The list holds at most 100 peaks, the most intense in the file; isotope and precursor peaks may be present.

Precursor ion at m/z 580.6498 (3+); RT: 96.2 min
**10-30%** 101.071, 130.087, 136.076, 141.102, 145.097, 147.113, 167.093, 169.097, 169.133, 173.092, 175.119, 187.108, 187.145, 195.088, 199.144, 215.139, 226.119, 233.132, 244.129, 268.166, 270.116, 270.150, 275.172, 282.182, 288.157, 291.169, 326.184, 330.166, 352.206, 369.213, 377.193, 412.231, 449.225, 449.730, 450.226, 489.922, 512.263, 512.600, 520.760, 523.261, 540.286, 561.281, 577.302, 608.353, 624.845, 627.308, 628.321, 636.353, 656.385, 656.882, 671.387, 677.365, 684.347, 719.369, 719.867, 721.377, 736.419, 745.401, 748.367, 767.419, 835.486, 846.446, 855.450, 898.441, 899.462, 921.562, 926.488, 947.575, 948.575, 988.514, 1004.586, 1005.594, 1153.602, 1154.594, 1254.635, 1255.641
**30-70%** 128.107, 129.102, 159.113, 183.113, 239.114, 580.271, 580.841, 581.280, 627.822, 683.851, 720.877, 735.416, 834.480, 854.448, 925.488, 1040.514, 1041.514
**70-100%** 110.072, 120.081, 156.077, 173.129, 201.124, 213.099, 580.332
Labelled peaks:
y_1	147.113
y_2	275.172
y_3	412.231
y_4	540.286
y_6	767.419
y_7	854.448
y_8	925.488
y_9	1040.514
y_9 2+	520.760
y_10	1153.602
y_10 2+	577.302
y_11	1254.635
y_11 2+	627.822
y_12 2+	677.365
y_13 2+	720.877
b_2	201.124
y_1-H2O	129.102
y_1-NH3	130.087
y_4-NH3	523.261
y_5-NH3	636.353
b_2-H2O	183.113
b_3-H2O	282.182
b_4-H2O	369.213
a_2	173.129
int(TVS)	288.157
int(TLD)	330.166
Q immonium	101.071
H immonium	110.072
y_11 2+ isotope	628.321
y_13 2+ isotope	721.377
y_7 isotope	855.450
y_8 isotope	926.488
y_9 isotope	1041.514
y_11 isotope	1255.641
Possible peptides: {"VTVSVTLDASNIQHQK": 0.99}
Molecular formula: C74H126N22O26 | Precursor error: +3.6 ppm | Cleavages seen: 13 of 15 | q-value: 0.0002 | Protein: DIS3 homolog, exosome endoribonuclease and 3'-5' exoribonuclease (DIS3, A0A8V0X405) | Species: Gallus gallus | Residues whose order the peaks leave open: V1-T2, N11-I12

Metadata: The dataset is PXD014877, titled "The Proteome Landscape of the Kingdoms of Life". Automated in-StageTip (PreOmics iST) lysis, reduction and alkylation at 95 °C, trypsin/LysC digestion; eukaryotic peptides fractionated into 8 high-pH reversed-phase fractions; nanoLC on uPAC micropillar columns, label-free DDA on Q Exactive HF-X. Sample details: organism: Gallus gallus; fraction: high-pH fraction 7. Cleaved with trypsin. Spectra were acquired by HCD fragmentation.